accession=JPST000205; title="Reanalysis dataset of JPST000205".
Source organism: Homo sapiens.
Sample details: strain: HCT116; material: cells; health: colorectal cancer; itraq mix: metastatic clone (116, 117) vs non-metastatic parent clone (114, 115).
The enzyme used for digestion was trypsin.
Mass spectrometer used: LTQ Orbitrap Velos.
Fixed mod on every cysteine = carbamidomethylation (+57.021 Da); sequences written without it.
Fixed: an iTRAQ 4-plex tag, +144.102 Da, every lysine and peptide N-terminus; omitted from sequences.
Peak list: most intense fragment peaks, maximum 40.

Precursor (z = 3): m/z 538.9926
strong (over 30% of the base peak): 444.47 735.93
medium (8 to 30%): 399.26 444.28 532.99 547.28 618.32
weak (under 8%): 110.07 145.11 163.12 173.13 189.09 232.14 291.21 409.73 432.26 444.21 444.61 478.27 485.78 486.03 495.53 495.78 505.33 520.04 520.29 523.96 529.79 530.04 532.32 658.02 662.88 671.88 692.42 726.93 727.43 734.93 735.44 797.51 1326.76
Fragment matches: 291.21 y1; 797.51 y4; 399.26 y4(2+); 692.42 y8(2+); 232.14 b1; 409.73 b5(2+); 662.88 b8(2+); 532.99 precursor-H2O(3+)
First choice: SKGQESFKK
Confidence: 0.90
Monoisotopic mass: 1613.9588 Da; Mass error: -1.8 ppm; Share of listed intensity explained: 11%; Cleavages seen: 3 of 8; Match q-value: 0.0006; Protein: Nucleophosmin (NPM1, P06748); Position in protein: 222-230; Organism: Homo sapiens; Residues whose order the peaks leave open: K2-E5, S6-K8